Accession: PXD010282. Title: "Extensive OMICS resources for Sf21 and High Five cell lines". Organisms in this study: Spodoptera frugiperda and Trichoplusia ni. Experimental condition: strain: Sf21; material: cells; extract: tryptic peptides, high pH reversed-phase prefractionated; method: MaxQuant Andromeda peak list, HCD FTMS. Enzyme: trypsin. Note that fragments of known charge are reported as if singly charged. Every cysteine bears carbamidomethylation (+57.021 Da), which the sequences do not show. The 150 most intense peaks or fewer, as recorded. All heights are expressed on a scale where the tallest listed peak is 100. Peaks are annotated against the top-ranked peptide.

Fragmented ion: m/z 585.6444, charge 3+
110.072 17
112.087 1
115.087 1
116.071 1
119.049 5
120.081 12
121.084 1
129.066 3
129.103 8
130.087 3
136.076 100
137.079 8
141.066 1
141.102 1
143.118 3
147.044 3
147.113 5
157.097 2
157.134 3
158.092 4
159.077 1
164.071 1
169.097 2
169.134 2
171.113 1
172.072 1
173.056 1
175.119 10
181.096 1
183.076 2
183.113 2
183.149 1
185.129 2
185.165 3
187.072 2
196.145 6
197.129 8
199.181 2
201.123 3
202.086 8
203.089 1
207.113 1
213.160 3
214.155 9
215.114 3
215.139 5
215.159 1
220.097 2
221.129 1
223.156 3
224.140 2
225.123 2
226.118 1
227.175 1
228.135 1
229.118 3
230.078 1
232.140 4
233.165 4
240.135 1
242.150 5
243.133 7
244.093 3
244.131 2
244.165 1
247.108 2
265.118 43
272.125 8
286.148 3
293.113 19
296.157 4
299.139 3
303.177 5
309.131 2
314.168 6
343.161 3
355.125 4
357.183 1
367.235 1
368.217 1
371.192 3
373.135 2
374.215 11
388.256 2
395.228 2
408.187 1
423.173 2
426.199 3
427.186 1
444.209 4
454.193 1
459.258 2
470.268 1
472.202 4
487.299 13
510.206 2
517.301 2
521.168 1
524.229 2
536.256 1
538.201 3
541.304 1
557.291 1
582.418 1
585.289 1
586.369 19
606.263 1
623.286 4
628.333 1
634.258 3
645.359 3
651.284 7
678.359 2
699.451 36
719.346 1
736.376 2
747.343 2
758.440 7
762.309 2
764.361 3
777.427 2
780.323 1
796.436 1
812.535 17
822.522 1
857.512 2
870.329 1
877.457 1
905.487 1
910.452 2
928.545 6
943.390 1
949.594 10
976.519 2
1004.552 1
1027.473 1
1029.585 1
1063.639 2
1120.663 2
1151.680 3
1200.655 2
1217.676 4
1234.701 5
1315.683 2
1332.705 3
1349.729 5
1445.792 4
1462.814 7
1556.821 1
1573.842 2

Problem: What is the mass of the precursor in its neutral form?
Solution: 1753.911 Da, calculated as (m/z − 1.00728) × 3.

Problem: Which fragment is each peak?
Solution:
110.072: Imm-H
112.087: Imm-R-NH3
129.066: internal AG
136.076: Imm-Y
137.079: Imm-Y isotope
157.134: internal LA-CO
158.092: y1-NH3
172.072: internal NG
175.119: y1
185.129: internal LA
185.165: internal IV-CO
199.181: internal II-CO
201.123: internal LD-CO
213.160: internal IV
215.114: y2-NH3
215.139: internal EL-CO
225.123: internal EL-H2O
227.175: internal II
229.118: internal LD
230.078: internal DN
232.140: y2
243.133: internal EL
265.118: a2
286.148: y3-NH3
293.113: b2
303.177: y3
309.131: internal GNH
343.161: internal LDN
374.215: y4
423.173: internal NGNH
470.268: y5-NH3
472.202: b8 2+
487.299: y5
699.451: y7
796.436: y15 2+
812.535: y8
943.390: b8
949.594: y9
1063.639: y10
1120.663: y11
1217.676: y12-NH3
1234.701: y12
1332.705: y13-NH3
1349.729: y13
1445.792: y14-NH3
1462.814: y14
1573.842: y15-H2O

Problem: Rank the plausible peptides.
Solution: YELDNGNHIIVLAAGR
Certainty: 99%
Alternatives: -

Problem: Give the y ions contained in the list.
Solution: y1, y2, y3, y4, y5, y7, y8, y9, y10, y11, y12, y13, y14 and y15.